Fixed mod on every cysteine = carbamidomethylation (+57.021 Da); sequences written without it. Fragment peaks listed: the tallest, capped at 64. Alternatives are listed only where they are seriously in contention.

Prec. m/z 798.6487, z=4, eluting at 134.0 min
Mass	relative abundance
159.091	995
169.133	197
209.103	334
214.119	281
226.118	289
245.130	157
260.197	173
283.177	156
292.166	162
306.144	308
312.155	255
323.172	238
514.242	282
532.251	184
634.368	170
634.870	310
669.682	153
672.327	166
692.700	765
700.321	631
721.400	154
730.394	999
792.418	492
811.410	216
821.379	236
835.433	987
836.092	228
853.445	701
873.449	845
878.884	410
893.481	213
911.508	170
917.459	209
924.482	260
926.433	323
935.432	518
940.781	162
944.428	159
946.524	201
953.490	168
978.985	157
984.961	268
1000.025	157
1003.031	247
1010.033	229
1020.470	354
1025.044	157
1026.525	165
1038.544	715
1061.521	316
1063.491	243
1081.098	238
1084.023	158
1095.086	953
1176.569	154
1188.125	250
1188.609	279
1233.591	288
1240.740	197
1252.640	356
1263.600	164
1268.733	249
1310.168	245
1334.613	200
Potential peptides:
- HAAYAWPFYKPVDVEALGLHDYCDIIK - 90%
PTMs: only the fixed ones | Monoisotopic mass: 3190.5586 Da | Matched intensity: 24% | Protein match: Bromodomain-containing protein 4 (BRD4, O60885) | Protein positions: 369-395 | Observed mass: 3190.566 Da
Fragment assignments: 159.091 (imm(W)), 209.103 (b2), 260.197 (y2), 306.144 (int AAY), 312.155 (int PVD), 514.242 (b5), 532.251 (y8^2), 672.327 (a6), 700.321 (b6), 811.410 (y6), 926.433 (y7), 944.428 (b8), 978.985 (y17^2), 1063.491 (y8), 1176.569 (y9), 1233.591 (y10), 1263.600 (b22-H2O^2)

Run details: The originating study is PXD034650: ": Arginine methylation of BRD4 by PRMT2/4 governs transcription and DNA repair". Sample from Homo sapiens. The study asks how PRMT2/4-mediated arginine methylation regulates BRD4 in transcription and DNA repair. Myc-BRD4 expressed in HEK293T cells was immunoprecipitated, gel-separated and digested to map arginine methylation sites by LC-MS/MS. Experimental condition: strain: HEK293T; material: Myc-BRD4 immunoprecipitate gel band; genotype: overexpression of Myc-BRD4. The peptides come from proteins digested with trypsin. Instrument: Orbitrap Fusion Lumos, HCD.